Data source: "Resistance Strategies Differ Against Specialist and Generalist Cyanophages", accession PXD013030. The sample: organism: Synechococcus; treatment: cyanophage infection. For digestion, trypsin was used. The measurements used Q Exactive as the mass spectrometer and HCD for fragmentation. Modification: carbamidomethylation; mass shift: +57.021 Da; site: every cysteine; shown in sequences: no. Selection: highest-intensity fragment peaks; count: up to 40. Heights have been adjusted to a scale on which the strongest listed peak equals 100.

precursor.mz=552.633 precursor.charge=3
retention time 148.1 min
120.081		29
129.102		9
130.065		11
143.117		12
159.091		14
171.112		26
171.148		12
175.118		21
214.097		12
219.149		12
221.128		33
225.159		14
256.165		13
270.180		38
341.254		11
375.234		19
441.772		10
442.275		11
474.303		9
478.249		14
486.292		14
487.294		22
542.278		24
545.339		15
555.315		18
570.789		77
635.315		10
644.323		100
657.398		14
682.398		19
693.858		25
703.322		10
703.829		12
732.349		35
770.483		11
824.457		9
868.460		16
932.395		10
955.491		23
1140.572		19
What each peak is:
- 120.081: imm. F
- 143.117: a2
- 171.112: b2
- 175.118: y1
- 256.165: internal GVV
- 270.180: b3
- 375.234: y3
- 474.303: y4
- 478.249: y9^2+
- 542.278: y11^2+
- 545.339: y5
- 570.789: y12^2+
- 635.315: y13-H2O^2+
- 644.323: y13^2+
- 682.398: y6
- 693.858: y14^2+
- 868.460: y8
- 955.491: y9
- 1140.572: y12
Putative peptide: IGVVFGGASGEHAVSIR, 0.99
Chemical formula: C73H118N22O22 | Theoretical neutral mass: 1654.8791 Da | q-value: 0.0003 | Neutral mass: 1654.877 Da | Residues the ladder does not order: I1-G2, G7-A8, G10-E11, S15-I16